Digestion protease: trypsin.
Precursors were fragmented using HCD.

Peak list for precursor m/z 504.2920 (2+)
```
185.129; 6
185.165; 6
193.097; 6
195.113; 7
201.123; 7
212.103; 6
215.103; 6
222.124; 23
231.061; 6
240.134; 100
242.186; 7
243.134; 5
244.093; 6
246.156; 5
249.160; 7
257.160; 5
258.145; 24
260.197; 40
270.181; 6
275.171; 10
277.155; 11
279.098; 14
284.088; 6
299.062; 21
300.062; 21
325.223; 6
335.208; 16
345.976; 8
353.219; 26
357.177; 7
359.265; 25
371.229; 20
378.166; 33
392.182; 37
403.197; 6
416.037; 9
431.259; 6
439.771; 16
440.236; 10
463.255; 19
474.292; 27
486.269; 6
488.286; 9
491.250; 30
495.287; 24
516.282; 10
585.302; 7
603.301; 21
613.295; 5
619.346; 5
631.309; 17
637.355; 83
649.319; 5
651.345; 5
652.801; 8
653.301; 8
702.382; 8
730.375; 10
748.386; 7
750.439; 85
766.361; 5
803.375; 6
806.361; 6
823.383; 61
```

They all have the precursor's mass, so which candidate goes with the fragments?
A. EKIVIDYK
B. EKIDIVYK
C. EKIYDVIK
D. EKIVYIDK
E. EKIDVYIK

EKIYDVIK, labeled C.

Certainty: 0.99
Peak assignments: 240.134 (b2-H2O), 750.439 (y6), 637.355 (y5), 260.197 (y2), 392.182 (int. IYD), 378.166 (int. YDV), 491.250 (int. IYDV), 474.292 (y4), 353.219 (b3-H2O), 359.265 (y3), 495.287 (prec-H2O²⁺), 258.145 (b2), 371.229 (b3), 631.309 (b5-H2O), 439.771 (y7²⁺), 279.098 (int. YD), 277.155 (int. IY), 730.375 (b6-H2O), 516.282 (b4-H2O), 249.160 (int. IY-CO), 242.186 (y2-H2O), 748.386 (b6), 431.259 (y7-NH3²⁺), 215.103 (int. DV), 649.319 (b5), 619.346 (y5-H2O)